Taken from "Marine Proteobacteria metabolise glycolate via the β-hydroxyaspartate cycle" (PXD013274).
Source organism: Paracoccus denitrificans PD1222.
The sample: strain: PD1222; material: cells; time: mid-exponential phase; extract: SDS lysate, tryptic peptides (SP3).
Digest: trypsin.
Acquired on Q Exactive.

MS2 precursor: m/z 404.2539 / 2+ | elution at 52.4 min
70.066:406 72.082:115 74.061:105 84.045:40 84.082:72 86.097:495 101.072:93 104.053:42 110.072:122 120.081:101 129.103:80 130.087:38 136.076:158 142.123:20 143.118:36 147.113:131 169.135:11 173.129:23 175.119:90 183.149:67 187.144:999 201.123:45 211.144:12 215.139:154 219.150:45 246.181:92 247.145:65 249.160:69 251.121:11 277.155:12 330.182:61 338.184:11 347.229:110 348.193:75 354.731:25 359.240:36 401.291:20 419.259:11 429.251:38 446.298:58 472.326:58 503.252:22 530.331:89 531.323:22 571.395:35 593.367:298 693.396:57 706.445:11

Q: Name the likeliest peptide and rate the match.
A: TLFVTVK (confidence 0.99)

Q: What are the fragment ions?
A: 72.082 imm V, 74.061 a1, 84.082 imm K-NH3, 86.097 imm L/I, 120.081 imm F, 129.103 y1-H2O, 130.087 y1-NH3, 147.113 y1, 173.129 int. VT-CO, 187.144 a2, 201.123 int. VT, 215.139 b2, 219.150 int. FV-CO, 246.181 y2, 247.145 int. FV, 330.182 int. FVT-H2O, 347.229 y3, 348.193 int. FVT, 446.298 y4, 593.367 y5, 706.445 y6
Probably mixed in: PLYEHVLIAR (3+, m/z 404.24): 175.119 y1, 211.144 b2, 359.240 y3, 472.326 y4, 503.252 b4, 571.395 y5